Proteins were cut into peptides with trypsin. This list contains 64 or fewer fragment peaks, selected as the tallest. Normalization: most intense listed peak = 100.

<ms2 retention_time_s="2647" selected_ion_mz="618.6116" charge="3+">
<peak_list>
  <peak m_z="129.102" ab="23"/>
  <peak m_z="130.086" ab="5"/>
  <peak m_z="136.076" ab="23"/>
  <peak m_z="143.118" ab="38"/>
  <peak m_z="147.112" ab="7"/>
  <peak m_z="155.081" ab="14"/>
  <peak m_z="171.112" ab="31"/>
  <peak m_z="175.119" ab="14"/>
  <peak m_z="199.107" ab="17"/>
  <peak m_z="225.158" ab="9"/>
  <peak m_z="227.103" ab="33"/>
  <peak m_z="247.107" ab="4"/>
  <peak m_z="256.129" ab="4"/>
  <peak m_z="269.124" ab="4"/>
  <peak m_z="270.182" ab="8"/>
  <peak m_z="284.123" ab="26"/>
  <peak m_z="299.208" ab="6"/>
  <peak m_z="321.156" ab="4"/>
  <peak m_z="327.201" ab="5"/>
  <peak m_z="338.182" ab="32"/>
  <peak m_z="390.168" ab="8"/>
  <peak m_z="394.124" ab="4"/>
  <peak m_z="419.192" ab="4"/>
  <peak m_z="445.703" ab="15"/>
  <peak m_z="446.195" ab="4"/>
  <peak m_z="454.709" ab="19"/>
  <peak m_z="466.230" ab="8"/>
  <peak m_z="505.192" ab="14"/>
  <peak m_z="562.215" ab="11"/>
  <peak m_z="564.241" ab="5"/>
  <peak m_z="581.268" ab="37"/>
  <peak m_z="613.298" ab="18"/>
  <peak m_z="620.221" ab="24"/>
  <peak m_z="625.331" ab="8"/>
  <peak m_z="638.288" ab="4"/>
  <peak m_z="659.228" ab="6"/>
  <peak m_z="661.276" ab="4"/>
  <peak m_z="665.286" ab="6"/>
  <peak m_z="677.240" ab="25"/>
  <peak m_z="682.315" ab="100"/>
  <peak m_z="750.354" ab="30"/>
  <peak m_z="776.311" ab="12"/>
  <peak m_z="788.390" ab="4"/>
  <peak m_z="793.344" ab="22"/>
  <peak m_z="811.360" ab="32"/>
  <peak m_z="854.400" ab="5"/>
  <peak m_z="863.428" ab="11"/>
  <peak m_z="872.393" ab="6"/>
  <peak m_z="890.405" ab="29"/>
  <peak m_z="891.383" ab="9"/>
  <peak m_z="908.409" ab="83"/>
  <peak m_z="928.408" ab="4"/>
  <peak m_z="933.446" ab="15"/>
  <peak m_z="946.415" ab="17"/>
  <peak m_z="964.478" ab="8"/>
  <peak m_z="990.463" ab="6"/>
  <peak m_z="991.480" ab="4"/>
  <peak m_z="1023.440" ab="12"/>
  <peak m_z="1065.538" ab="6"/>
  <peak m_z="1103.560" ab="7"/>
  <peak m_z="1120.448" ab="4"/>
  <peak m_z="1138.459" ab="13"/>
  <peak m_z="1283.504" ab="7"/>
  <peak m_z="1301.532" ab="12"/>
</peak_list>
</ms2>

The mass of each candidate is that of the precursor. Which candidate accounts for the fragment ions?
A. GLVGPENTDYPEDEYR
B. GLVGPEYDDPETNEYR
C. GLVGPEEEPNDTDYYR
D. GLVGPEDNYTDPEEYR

Answer: B (GLVGPEYDDPETNEYR).

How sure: secure, 99%
Peak labels: 136.076 imm Y, 143.118 a2, 155.081 GP internal, 171.112 b2, 175.119 y1, 199.107 PE-CO internal, 227.103 PE internal, 270.182 b3, 284.123 GPE internal, 299.208 a4, 321.156 y2-NH3, 327.201 b4, 338.182 y2, 390.168 PEY internal, 394.124 YDD internal, 445.703 y7-H2O 2+, 446.195 y7-NH3 2+, 454.709 y7 2+, 505.192 PEYD internal, 564.241 y4-NH3, 581.268 y4, 620.221 PEYDD internal, 665.286 y5-NH3, 682.315 y5, 793.344 y6-H2O, 811.360 y6, 890.405 y7-H2O, 891.383 y7-NH3, 908.409 y7, 928.408 b9-H2O, 946.415 b9, 1023.440 y8, 1120.448 y9-H2O, 1138.459 y9, 1283.504 y10-H2O, 1301.532 y10
Further peaks fit a co-eluting peptide: KPNGVEYTTIHFFGDK (3+), giving 147.112 y1, 466.230 y4, 613.298 y5, 625.331 b6, 750.354 y6, 788.390 b7, 1065.538 y9